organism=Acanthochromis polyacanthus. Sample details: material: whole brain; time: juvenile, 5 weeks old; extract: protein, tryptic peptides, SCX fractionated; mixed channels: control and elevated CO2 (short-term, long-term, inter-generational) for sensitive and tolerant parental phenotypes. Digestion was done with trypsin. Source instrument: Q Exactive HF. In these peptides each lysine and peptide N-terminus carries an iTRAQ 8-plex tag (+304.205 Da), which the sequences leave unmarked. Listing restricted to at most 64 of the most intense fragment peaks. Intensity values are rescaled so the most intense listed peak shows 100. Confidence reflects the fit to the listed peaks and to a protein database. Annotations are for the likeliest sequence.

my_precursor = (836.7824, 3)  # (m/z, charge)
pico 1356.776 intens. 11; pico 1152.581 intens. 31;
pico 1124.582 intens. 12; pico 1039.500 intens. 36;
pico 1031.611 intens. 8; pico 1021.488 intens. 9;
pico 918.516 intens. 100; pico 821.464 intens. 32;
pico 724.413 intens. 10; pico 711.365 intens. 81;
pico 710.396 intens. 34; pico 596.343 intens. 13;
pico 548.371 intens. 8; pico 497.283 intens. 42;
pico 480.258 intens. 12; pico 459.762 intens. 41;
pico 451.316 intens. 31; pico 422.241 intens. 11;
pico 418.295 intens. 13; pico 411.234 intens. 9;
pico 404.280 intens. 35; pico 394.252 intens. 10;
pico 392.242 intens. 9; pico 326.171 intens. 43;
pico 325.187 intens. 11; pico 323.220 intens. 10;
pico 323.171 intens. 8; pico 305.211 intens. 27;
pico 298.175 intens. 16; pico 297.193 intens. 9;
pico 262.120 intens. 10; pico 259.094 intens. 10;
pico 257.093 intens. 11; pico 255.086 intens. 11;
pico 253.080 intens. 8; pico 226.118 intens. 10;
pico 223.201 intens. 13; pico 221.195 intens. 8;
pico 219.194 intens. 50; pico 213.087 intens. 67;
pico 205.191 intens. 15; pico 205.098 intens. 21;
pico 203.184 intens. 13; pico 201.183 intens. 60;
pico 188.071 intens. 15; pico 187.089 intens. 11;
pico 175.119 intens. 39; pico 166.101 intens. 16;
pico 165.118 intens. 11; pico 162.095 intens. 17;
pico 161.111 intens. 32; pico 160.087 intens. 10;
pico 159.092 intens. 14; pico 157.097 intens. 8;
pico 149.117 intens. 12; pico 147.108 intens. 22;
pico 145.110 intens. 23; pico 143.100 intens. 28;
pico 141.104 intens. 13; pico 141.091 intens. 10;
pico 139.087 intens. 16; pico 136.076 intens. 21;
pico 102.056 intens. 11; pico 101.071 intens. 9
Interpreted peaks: y1 +R 175.119, y5 497.283, y8 +GAV 724.413, y9 +P 821.464, y9++ 411.234, y10 +P 918.516, y10++ 459.762, y11 +L 1031.611, y14 +PDI 1356.776, b1 +S 392.242, b3 +GF 596.343, b4 +D 711.365, b8 1039.500, b9 +I 1152.581, y5-NH3 480.258, b8-H2O 1021.488, internal-PGA 226.118, internal-PPGA 323.171, internal-PGAV 325.187, internal-IPD 326.171, internal-PPGAV 422.241, whole tag 305.211
Rank 1: SGFDPSSGIPDILPPGAVPPGAR (prob. 0.99)
Molecular formula: C106[13C]7H178N29[15N]O34
Theoretical neutral mass: 2507.3327 Da
Mass error: -2.9 ppm
Share of listed intensity explained: 43%
Bonds covered: 11 of 22
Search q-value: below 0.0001
From protein: Proteasome inhibitor PI31 subunit (A0A3Q1FCR5)
Position in protein: 222-244
Stretches of unproven order: G2-F3, P5-G8, P10-I12, G16-V18, P19-A22